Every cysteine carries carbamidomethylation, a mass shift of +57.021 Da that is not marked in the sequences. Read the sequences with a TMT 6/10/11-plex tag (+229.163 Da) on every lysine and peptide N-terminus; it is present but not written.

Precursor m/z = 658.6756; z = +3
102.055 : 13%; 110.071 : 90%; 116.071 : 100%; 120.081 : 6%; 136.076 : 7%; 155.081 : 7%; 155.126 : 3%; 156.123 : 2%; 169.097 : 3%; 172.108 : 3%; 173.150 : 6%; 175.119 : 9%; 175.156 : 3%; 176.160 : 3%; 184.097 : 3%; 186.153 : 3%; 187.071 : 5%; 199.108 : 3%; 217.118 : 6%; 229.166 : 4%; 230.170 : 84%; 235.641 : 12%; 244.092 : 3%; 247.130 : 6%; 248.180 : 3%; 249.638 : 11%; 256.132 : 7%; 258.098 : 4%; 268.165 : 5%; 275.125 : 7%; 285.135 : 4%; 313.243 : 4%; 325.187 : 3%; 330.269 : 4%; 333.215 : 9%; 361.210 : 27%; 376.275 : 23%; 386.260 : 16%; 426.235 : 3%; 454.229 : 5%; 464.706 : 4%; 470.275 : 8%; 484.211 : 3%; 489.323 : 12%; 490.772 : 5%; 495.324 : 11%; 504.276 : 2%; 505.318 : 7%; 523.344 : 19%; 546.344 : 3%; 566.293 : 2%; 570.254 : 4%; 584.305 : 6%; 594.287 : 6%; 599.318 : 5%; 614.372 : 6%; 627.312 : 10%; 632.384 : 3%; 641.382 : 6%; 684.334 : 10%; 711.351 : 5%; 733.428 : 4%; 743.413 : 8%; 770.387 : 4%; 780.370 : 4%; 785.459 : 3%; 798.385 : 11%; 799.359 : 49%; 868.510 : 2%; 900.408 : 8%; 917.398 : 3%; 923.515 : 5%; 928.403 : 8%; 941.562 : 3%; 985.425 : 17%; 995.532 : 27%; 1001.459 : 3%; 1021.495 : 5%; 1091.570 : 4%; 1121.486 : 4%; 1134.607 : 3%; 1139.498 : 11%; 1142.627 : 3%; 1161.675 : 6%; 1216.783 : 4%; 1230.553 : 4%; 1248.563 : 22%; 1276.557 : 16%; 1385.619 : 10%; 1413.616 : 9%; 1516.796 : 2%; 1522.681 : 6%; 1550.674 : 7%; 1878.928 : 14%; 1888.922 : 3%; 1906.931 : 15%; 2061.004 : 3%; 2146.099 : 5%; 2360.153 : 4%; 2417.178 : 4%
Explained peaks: {"110.071": "imm H", "120.081": "imm F", "136.076": "imm Y", "230.170": "intact tag", "376.275": "y1", "523.344": "y2", "711.351": "b5", "770.387": "a6", "780.370": "b6-H2O", "798.385": "b6"}
ID: YSSSGSPANSFHFK (prob. 90%)
Modified residues: only the fixed ones
Elemental formula: C84[13C]8H134N20[15N]2O26
Precursor error: +0.1 ppm
Share of listed intensity explained: 26%
Backbone bonds with an ion: 4 of 13
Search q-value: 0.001
Protein: Eukaryotic elongation factor 2 kinase (EEF2K, O00418)
Position in protein: 69-82
Protein's organism: Homo sapiens
Measured neutral mass: 1973.005 Da

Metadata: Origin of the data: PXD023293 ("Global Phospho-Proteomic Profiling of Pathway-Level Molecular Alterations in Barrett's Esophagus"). Derived from Homo sapiens. Recorded for this sample: material: esophageal biopsy; multiplexed: Barrett's esophagus, paired adjacent normal and non-Barrett's control biopsies. The protease here was trypsin. What were the spectra measured on? Q Exactive HF-X. Multiply charged fragments may be listed at their singly charged m/z, since the data were charge-deconvoluted.